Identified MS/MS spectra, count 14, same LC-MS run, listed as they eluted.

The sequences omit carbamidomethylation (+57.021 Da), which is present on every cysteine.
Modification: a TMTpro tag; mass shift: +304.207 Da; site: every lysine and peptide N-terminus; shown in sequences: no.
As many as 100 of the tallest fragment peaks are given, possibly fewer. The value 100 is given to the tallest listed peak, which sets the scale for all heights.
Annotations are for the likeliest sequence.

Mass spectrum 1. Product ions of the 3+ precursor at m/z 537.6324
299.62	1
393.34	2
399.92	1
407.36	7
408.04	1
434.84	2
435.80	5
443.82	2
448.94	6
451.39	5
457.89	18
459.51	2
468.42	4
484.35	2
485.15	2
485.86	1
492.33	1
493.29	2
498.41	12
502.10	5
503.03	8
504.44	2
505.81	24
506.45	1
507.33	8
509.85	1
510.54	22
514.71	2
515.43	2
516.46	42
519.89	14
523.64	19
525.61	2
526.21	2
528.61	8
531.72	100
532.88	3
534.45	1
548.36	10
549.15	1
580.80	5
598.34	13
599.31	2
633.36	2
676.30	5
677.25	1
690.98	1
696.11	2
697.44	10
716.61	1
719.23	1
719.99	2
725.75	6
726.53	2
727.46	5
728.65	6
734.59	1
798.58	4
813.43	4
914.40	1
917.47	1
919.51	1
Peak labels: 451.39 -> y1, 598.34 -> y2, 697.44 -> y3, 798.58 -> y4, 468.42 -> y5^2, 548.36 -> b2, 676.30 -> b3, 813.43 -> b4, 407.36 -> b4^2, 457.89 -> b5^2, 507.33 -> b6^2, 580.80 -> b7^2, 448.94 -> b5-18^2, 498.41 -> b6-18^2, 531.72 -> precursor-18^3, 599.31 -> y2 13C, 677.25 -> b3 13C
Putative peptide: NEQHTVM[+15.9949]K
Conf.: confident, 99%

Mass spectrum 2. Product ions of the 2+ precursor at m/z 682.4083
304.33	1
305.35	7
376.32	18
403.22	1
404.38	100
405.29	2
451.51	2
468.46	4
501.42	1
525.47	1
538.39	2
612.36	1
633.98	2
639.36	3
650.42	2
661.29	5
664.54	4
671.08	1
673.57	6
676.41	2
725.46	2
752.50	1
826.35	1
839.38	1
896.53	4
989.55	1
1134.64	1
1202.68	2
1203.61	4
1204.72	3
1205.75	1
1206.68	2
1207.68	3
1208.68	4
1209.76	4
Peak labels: 538.39 -> y2, 639.36 -> y3, 376.32 -> y4^2, 896.53 -> y6, 468.46 -> b1, 612.36 -> b3, 725.46 -> b4, 673.57 -> precursor-18^2
Putative peptide: YGSLTSK
Conf.: confident, 99%

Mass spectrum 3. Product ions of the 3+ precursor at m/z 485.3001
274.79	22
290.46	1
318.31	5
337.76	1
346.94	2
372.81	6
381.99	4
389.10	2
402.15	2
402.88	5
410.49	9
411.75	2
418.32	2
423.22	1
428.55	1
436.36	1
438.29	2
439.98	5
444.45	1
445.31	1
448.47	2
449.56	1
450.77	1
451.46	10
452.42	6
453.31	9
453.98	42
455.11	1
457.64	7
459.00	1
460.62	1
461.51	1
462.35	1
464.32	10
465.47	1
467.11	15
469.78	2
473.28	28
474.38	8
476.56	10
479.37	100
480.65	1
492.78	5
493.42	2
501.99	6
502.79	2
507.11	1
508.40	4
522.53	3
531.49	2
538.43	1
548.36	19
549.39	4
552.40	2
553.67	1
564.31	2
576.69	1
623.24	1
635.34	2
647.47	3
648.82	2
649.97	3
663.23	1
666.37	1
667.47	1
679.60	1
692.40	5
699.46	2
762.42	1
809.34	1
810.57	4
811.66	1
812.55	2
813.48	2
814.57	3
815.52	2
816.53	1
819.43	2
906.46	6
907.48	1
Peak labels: 451.46 -> y1, 522.53 -> y2, 692.40 -> y4, 346.94 -> y4^2, 381.99 -> b5^2, 819.43 -> b6, 410.49 -> b6^2, 467.11 -> b7^2, 548.36 -> b3-18, 549.39 -> b3-18 13C
Putative peptide: SSSPVGLAK
Conf.: confident, 99%

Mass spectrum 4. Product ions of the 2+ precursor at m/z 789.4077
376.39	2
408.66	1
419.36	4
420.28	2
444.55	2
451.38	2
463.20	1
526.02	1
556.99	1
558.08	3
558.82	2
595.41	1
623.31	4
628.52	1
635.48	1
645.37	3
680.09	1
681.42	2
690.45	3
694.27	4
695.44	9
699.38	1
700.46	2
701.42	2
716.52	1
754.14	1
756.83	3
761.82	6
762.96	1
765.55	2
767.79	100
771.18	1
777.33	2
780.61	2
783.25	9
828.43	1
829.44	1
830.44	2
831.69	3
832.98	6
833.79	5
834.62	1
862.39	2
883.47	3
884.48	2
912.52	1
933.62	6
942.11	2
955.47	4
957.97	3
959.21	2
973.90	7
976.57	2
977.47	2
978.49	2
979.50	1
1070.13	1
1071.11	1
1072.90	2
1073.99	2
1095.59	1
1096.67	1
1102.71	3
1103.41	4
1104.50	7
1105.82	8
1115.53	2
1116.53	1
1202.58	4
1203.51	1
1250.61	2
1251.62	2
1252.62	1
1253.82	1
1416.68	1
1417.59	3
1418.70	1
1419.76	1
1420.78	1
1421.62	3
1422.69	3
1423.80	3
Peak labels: 645.37 -> y5, 955.47 -> y9, 1202.58 -> y11, 376.39 -> b1, 623.31 -> b3, 862.39 -> b6, 933.62 -> b7, 1203.51 -> y11 13C
Putative peptide: ASCPAAAPLMER
Conf.: fairly confident, 90%

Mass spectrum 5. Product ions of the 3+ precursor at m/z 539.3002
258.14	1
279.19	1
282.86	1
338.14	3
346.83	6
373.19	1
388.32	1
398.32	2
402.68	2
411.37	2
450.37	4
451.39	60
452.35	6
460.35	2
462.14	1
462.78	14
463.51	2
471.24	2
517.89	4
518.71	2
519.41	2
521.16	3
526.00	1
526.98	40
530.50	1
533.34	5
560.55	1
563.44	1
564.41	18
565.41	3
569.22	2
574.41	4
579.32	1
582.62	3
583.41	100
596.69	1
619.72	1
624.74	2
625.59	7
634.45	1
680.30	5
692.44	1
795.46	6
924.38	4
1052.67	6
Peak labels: 451.39 -> y1, 564.41 -> y2, 346.83 -> y3^2, 680.30 -> b3, 795.46 -> b4, 398.32 -> b4^2, 924.38 -> b5, 462.78 -> b5^2, 1052.67 -> b6, 526.98 -> b6^2, 517.89 -> b6-18^2, 565.41 -> y2 13C
Putative peptide: M[+15.9949]DLDEQLK
Conf.: confident, 99%

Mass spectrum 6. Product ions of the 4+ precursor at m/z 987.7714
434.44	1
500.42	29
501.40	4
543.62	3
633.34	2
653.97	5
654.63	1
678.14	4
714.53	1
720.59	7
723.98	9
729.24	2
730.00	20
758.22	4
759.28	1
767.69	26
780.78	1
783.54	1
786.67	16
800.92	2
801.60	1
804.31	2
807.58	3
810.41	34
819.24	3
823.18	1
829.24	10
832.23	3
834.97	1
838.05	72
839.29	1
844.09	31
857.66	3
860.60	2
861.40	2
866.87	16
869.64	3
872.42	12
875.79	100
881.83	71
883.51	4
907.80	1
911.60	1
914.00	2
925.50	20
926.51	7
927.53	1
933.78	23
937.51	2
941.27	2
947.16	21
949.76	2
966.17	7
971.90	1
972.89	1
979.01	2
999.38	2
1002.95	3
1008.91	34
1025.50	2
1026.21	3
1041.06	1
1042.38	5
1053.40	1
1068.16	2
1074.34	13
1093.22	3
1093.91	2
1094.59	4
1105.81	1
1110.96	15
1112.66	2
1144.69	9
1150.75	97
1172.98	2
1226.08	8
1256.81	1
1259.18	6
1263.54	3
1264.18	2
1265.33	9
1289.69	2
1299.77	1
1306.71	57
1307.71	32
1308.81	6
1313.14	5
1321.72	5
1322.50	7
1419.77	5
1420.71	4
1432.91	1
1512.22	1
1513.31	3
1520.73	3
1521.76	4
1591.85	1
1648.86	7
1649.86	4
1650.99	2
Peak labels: 500.42 -> y4, 729.24 -> y7, 925.50 -> y9, 1306.71 -> y13, 653.97 -> y13^2, 1520.73 -> y15, 1648.86 -> y17, 1042.38 -> y21^2, 633.34 -> b4, 678.14 -> b12^2, 933.78 -> b17^2, 730.00 -> b20^3, 1150.75 -> b21^2, 767.69 -> b21^3, 786.67 -> b22^3, 1265.33 -> b24^2, 844.09 -> b24^3, 1321.72 -> b25^2, 947.16 -> b27^3, 1008.91 -> b29^3, 810.41 -> b23^3 or y8-18, 881.83 -> b25^3 or y18^2, 1144.69 -> b34-18^3 or b34-17^3, 501.40 -> y4 13C, 926.51 -> y9 13C, 1307.71 -> y13 13C, 1521.76 -> y15 13C, 1649.86 -> y17 13C
Putative peptide: EGAAPGAARPTAPNAQTPSHLGATLPVGQPVGGDPEVR
Conf.: confident, 99%

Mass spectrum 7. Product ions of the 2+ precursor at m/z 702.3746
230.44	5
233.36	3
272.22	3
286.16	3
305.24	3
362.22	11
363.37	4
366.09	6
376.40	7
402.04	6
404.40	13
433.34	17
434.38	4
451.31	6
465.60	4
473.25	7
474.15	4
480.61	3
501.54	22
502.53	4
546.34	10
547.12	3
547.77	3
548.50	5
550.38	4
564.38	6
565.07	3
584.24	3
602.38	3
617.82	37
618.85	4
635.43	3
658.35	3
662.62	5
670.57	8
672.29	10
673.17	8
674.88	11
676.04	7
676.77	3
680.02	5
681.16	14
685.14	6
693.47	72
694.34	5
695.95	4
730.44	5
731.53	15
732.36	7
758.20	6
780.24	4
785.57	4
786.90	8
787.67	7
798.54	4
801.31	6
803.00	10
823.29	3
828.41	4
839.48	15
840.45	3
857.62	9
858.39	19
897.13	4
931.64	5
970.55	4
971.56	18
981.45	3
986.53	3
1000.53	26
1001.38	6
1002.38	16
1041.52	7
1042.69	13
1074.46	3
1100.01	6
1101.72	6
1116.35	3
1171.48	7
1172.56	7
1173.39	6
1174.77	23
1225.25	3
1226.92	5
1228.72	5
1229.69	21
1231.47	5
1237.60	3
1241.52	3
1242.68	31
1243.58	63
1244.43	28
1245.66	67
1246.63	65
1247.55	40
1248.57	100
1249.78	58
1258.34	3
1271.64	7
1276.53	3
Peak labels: 1000.53 -> y7, 404.40 -> b1, 564.38 -> b2, 839.48 -> b4, 1229.69 -> b7, 272.22 -> y2-17, 546.34 -> b2-18, 376.40 -> a1, 1001.38 -> y7 13C
Putative peptide: VCFQYLNR
Conf.: fairly confident, 90%

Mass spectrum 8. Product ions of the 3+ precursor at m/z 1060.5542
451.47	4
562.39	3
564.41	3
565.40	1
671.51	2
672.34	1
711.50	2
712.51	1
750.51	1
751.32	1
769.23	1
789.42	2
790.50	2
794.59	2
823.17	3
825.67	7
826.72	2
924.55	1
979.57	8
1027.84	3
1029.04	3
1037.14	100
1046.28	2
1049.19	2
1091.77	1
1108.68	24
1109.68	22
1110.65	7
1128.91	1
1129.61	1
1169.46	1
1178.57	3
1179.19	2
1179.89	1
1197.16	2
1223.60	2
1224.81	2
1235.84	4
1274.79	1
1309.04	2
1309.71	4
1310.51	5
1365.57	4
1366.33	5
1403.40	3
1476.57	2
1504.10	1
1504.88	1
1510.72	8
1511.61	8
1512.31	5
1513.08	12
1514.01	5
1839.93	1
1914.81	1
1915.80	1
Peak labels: 451.47 -> y1, 564.41 -> y2, 825.67 -> y4, 1108.68 -> y7, 1309.71 -> y23^2, 562.39 -> b3, 789.42 -> b5, 671.51 -> b11^2, 565.40 -> y2 13C, 790.50 -> b5 13C, 826.72 -> y4 13C
Putative peptide: AGEARPGPTAESASGPSEDPSVNFLK
Conf.: fairly confident, 90%

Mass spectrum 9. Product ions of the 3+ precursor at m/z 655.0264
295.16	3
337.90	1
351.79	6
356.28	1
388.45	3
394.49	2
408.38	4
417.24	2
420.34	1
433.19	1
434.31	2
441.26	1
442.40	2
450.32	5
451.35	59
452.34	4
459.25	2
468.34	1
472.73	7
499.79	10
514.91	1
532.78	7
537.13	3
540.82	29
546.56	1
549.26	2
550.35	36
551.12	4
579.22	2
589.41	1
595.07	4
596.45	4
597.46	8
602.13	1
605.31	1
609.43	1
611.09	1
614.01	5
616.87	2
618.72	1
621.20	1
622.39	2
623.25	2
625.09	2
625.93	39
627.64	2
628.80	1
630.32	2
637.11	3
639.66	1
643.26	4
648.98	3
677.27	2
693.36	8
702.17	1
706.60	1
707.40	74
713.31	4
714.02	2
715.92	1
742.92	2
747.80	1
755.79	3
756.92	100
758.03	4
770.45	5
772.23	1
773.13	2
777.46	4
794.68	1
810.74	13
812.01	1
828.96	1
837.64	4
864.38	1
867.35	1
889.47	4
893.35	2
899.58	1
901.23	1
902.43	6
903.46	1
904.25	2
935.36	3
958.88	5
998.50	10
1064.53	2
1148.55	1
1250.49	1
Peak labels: 451.35 -> y1, 550.35 -> y2, 713.31 -> y3, 770.45 -> y4, 450.32 -> y5^2, 777.46 -> b4, 935.36 -> b6, 532.78 -> b7^2, 597.46 -> b8^2, 625.93 -> b9^2, 707.40 -> b10^2, 756.92 -> b11^2, 459.25 -> b6-18^2, 452.34 -> y1 13C
Putative peptide: EPVFSAEEGYVK
Conf.: confident, 99%

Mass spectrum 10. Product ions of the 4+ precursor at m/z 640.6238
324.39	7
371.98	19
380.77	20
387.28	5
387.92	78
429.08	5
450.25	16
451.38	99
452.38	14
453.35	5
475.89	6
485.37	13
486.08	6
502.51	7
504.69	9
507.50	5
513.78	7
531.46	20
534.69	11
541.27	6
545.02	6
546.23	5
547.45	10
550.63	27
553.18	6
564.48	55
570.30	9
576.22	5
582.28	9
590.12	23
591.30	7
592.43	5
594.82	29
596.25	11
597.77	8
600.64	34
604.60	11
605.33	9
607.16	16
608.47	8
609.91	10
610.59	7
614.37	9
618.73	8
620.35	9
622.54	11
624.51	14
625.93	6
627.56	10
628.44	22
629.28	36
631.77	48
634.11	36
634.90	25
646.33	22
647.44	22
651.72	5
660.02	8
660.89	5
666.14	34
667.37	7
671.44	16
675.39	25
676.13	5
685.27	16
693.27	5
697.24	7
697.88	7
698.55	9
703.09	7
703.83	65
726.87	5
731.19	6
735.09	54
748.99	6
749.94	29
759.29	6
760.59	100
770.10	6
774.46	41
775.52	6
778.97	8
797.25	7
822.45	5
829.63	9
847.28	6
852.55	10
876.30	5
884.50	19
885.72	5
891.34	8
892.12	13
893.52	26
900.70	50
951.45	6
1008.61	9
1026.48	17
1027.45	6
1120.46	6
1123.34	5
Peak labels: 451.38 -> y1, 564.48 -> y2, 774.46 -> y4, 387.92 -> y4^2, 609.91 -> y8^2, 731.19 -> y10^2, 900.70 -> y13^2, 647.44 -> b3, 760.59 -> b4, 671.44 -> b9^2, 778.97 -> b11^2, 893.52 -> b13^2, 547.45 -> y2-17, 829.63 -> b12^2 or a5, 452.38 -> y1 13C, 775.52 -> y4 13C
Putative peptide: IQTLPNQNQSQTQPLLK
Conf.: confident, 99%

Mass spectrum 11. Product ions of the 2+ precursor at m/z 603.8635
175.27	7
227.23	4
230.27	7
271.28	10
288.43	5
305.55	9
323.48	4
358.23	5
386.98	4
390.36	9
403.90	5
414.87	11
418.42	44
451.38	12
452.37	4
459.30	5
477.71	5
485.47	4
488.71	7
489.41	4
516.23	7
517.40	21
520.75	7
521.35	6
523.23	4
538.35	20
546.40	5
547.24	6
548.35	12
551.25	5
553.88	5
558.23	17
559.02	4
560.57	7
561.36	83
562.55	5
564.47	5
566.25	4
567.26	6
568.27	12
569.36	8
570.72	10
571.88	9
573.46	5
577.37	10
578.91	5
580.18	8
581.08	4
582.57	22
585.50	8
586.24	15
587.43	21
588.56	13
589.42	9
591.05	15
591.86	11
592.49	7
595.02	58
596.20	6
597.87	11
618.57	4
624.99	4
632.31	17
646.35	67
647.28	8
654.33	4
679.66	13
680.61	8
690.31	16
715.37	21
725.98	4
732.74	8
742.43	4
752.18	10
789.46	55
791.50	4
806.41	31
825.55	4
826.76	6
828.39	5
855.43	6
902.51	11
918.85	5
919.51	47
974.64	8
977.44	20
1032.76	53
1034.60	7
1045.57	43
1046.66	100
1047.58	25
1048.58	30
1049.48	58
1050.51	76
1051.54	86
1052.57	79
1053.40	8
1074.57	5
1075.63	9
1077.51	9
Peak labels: 175.27 -> y1, 561.36 -> y4, 690.31 -> y5, 789.46 -> y6, 418.42 -> b1, 517.40 -> b2, 646.35 -> b3, 806.41 -> b4, 919.51 -> b5, 1032.76 -> b6, 271.28 -> y2-17, 390.36 -> a1, 489.41 -> a2, 618.57 -> a3, 595.02 -> precursor-18^2, 562.55 -> y4 13C, 647.28 -> b3 13C
Putative peptide: LVECLLR
Conf.: confident, 98%

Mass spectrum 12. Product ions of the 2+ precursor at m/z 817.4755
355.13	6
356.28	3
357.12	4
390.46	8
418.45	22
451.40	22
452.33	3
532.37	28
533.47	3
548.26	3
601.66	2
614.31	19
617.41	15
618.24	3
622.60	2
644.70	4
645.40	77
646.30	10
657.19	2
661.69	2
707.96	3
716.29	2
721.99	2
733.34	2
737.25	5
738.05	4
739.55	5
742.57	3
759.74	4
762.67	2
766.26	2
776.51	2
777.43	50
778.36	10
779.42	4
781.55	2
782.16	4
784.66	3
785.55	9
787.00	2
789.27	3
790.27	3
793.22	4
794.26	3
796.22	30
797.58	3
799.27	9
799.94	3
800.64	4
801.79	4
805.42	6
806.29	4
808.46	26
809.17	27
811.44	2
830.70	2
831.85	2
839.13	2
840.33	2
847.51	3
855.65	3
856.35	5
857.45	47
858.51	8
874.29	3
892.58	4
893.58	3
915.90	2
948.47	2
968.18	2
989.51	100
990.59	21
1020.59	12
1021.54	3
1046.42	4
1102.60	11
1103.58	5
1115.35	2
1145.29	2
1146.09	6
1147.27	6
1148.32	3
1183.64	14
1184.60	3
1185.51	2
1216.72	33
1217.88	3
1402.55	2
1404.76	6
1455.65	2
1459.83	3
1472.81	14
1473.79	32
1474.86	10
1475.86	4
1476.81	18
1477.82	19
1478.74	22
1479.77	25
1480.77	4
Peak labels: 451.40 -> y1, 614.31 -> y2, 777.43 -> y3, 892.58 -> y4, 989.51 -> y5, 1102.60 -> y6, 1216.72 -> y7, 418.45 -> b1, 532.37 -> b2, 645.40 -> b3, 742.57 -> b4, 857.45 -> b5, 1020.59 -> b6, 1183.64 -> b7, 617.41 -> a3, 808.46 -> precursor-18^2, 452.33 -> y1 13C, 533.47 -> b2 13C, 646.30 -> b3 13C, 778.36 -> y3 13C, 858.51 -> b5 13C, 893.58 -> y4 13C, 990.59 -> y5 13C, 1021.54 -> b6 13C, 1103.58 -> y6 13C, 1184.60 -> b7 13C, 1217.88 -> y7 13C
Putative peptide: LNLPDYYK
Conf.: confident, 99%

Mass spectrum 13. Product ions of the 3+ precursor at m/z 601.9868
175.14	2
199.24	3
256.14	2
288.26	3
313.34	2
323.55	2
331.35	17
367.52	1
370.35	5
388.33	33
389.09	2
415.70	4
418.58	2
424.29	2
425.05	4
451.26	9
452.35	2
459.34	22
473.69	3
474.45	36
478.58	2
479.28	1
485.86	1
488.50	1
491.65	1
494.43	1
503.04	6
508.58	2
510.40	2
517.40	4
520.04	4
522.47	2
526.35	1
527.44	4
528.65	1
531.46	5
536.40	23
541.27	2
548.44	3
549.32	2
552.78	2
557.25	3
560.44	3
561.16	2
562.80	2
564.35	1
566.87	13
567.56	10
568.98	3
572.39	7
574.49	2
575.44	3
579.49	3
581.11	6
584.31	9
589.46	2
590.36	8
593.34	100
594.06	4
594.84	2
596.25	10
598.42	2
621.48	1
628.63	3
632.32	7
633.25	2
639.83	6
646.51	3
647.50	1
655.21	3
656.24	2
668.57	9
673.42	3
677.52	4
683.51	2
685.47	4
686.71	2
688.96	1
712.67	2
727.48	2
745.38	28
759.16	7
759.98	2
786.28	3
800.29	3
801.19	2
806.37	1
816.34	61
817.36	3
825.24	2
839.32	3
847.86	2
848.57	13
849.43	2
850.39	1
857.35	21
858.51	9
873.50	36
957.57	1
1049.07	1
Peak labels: 175.14 -> y1, 288.26 -> y2, 451.26 -> y3, 800.29 -> y6, 857.35 -> y7, 536.40 -> y9^2, 517.40 -> b2, 646.51 -> b3, 848.57 -> b5, 474.45 -> b6^2, 668.57 -> b10-18^2, 596.25 -> precursor-18^3, 452.35 -> y3 13C, 647.50 -> b3 13C, 849.43 -> b5 13C, 858.51 -> y7 13C
Putative peptide: IVESDVGDSFYIR
Conf.: fairly confident, 90%

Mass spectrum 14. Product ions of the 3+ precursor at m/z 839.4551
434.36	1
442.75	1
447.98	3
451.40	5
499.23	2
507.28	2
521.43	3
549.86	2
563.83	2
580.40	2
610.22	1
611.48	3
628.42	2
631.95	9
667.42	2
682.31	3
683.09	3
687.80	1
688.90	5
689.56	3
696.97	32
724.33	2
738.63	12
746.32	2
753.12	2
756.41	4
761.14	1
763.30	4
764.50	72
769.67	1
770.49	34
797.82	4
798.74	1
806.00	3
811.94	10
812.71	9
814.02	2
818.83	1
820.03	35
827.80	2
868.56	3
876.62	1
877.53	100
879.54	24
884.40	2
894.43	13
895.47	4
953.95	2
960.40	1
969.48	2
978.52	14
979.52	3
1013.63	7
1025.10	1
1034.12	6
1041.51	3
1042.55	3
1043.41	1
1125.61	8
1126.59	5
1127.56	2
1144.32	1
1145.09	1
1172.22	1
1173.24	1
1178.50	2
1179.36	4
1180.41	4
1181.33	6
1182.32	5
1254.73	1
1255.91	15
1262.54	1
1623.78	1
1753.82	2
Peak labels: 451.40 -> y1, 611.48 -> y2, 682.31 -> y3, 894.43 -> y5, 447.98 -> y5^2, 1041.51 -> y6, 521.43 -> y6^2, 1255.91 -> y8, 879.54 -> y12^2, 688.90 -> b9^2, 738.63 -> b10^2, 811.94 -> b11^2, 877.53 -> y5-17, 895.47 -> y5 13C
Putative peptide: HGYPLIIYDVFPDACK
Conf.: confident, 99%

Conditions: The biological material was derived from Homo sapiens. The study maps ERK-dependent protein and phosphosite changes in KRAS mutant pancreatic cancer cell lines treated with the selective ERK1/2 inhibitor SCH772984 or DMSO for 1 and 24 h. Each cell line forms one TMTpro 16-plex set (quadruplicates per condition and time), fractionated by high-pH reversed phase and analysed for global proteome and Fe-NTA/TiO2-enriched phosphoproteome. Conditions of this sample: material: cultured cells; health: pancreatic ductal adenocarcinoma (KRAS mutant); extract: total peptides (global proteome); multiplexed conditions: SCH772984 1 uM vs vehicle (DMSO), 1 h and 24 h; fraction: 16. Enzyme: trypsin. MS instrument: Orbitrap Fusion Lumos | fragmentation: CID. The fragment scans are low resolution (about ±0.5 m/z).